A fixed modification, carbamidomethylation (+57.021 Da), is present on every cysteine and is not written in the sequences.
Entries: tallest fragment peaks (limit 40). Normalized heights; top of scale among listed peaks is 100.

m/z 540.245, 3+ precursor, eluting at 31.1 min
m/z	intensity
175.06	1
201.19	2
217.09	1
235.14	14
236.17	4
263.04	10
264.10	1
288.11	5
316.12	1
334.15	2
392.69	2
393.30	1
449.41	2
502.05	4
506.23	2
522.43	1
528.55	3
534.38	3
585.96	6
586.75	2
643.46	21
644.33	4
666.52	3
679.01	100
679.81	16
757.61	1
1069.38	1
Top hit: DFADCLIEDHDIR
Match confidence: 99%
Next best: n/a
Calculated monoisotopic mass: 1617.7093 Da
Cleavages seen: 7 of 12
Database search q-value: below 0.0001
Taxon: Eubacterium limosum
Precursor neutral mass: 1617.713 Da
Stretches of unproven order: C5-I7, E8-D11
Peaks accounted for: 175.06 y1, 235.14 a2, 263.04 b2, 288.11 y2, 392.69 y6++, 502.05 y12+++, 534.38 precursor-H2O+++, 585.96 y9++, 643.46 y10++, 666.52 b11++, 679.01 y11++

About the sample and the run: Species of origin: Eubacterium limosum. Cells lysed (RIPA, urea/thiourea), TCA precipitated, reduced, alkylated, trypsin digested; online 2D LC (high-pH C18 in 8 fractions, then low-pH C18) on Orbitrap Fusion, data-dependent MS/MS. Experimental condition: strain: ATCC 8486; genome: CP019962.1; material: cells; treatment: gamma-butyrobetaine as growth substrate; dose: 50 mM; medium: defined anaerobic low salt medium. Peptides were produced with trypsin as the protease. Spectra were acquired on Orbitrap Fusion. Fragment masses are of low resolution, good to about 0.5 m/z.